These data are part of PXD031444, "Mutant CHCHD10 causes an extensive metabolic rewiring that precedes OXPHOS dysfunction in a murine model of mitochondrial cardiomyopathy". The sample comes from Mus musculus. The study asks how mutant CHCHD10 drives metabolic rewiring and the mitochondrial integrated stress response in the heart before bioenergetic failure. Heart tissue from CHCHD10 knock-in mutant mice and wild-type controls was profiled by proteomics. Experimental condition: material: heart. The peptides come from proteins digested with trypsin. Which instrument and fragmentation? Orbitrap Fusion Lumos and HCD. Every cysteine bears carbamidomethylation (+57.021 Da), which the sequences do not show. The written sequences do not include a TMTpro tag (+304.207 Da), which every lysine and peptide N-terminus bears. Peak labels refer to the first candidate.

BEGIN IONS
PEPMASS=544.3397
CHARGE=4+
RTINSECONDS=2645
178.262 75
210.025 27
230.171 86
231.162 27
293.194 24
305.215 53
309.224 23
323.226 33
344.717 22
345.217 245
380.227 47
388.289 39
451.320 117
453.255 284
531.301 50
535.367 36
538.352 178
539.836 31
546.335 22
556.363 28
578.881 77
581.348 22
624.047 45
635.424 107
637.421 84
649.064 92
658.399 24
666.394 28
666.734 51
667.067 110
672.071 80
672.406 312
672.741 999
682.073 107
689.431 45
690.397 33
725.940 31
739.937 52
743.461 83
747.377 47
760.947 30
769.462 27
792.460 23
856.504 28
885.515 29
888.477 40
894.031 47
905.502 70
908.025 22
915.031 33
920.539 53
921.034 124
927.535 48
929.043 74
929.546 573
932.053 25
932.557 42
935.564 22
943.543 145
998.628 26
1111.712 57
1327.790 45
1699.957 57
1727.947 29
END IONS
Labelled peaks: 451.320 [y1]; 538.352 [y2]; 637.421 [y3]; 535.367 [y4++]; 578.881 [y5++]; 635.424 [y6++]; 743.461 [y8++]; 231.162 [b1++]; 689.431 [b3]; 345.217 [b3++]; 905.502 [b5]; 453.255 [b5++]; 769.462 [b8++]; 546.335 [b9+++]; 792.460 [y9-NH3++]; 672.406 [b3-NH3]; 888.477 [b5-NH3]; 760.947 [b8-NH3++]; 539.836 [precursor-H2O++++]; 305.215 [tag ion]
Possible peptides:
* RIDTDLSKVSK | very high, 99%
Formula: C77[13C]21H171N19[15N]6O28
Calculated mass: 2173.3252 Da
Precursor error: +2.1 ppm
Explained intensity: 34%
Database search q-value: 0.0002
Order taken from the database: I2-D3, T4-D5